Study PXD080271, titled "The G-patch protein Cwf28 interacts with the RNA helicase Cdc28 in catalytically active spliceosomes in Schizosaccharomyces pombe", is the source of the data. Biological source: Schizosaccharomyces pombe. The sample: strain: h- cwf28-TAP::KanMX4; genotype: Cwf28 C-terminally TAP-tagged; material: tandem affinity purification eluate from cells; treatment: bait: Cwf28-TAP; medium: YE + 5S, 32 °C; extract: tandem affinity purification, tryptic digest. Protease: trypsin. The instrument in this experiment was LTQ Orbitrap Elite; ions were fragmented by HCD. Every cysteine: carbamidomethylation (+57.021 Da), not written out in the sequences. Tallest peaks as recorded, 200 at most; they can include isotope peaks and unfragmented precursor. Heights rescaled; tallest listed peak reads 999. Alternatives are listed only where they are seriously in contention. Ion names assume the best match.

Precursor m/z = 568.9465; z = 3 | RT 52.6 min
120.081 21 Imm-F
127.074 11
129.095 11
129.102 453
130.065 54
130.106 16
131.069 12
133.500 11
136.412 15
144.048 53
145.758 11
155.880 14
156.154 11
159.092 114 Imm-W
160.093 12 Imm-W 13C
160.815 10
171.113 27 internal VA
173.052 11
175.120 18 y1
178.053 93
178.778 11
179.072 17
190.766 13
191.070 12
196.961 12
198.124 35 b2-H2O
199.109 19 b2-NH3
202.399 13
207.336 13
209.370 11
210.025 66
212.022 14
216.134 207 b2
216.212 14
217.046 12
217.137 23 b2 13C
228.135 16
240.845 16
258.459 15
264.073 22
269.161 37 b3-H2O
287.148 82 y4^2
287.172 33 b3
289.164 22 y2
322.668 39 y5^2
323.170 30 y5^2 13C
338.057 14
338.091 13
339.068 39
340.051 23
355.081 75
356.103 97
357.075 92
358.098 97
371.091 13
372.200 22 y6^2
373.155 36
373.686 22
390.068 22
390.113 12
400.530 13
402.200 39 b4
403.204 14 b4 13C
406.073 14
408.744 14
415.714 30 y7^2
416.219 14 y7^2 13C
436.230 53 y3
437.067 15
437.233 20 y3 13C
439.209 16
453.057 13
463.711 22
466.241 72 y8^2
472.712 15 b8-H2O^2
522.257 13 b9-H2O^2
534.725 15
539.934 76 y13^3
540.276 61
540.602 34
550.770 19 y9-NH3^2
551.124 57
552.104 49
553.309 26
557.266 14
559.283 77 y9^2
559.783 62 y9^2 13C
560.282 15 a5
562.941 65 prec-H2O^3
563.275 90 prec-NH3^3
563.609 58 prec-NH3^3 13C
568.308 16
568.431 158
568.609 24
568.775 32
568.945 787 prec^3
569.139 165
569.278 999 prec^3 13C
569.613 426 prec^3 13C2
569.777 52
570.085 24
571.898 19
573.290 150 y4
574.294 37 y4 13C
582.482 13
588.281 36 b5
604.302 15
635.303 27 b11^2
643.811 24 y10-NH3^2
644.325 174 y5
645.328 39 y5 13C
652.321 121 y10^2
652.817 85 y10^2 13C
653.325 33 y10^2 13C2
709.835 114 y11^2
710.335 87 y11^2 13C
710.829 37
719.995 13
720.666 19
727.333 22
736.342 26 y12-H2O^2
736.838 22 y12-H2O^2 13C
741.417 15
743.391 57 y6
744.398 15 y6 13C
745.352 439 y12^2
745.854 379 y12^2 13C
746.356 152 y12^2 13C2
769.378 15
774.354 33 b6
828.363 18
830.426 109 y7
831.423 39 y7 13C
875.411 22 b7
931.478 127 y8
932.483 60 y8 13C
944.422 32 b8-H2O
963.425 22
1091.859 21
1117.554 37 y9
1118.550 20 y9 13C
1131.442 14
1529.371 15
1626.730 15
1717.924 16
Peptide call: SKADWWTSVAHFNR (prob. 0.99)
Precursor error: +0.5 ppm
Intensity explained: 69%
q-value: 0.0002
From protein: Pre-mRNA-splicing factor spp42 (spp42, O14187)
Protein positions: 768-781
Taxon: Schizosaccharomyces pombe
Measured neutral mass: 1703.818 Da